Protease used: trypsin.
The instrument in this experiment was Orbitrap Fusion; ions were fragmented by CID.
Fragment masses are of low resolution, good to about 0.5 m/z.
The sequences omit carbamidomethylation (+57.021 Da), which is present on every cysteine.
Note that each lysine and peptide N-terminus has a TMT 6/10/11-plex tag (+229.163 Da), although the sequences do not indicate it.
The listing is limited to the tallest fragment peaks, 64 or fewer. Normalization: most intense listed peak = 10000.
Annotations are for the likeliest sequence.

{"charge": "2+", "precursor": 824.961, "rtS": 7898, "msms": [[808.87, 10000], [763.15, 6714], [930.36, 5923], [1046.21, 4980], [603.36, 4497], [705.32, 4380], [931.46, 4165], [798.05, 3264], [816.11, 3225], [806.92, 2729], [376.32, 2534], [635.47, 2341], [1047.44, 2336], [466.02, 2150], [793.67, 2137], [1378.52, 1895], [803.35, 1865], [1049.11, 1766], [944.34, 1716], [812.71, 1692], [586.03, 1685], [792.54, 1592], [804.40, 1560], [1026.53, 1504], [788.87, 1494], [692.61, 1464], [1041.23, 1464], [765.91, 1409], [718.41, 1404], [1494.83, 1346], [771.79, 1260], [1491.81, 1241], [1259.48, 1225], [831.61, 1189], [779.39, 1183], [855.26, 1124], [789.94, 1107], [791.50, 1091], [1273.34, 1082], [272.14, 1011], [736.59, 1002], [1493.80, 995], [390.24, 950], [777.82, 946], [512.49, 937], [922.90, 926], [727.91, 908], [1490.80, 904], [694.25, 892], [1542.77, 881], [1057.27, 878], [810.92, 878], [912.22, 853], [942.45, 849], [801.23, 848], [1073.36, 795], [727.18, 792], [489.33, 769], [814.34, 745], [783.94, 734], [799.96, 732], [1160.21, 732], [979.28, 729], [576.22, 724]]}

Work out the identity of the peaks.
- y1, 376.32
- y2, 489.33
- y3, 603.36
- y4, 718.41
- y5, 831.61
- y6, 944.34
- y7, 1073.36
- y8, 1259.48
- b1, 390.24
- b2, 576.22
- b3, 705.32
- b6, 1046.21
- y5-NH3, 814.34
- p-H2O^2, 816.11

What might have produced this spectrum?
CWEIIDNIK (very strong)

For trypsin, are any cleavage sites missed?
No missed sites.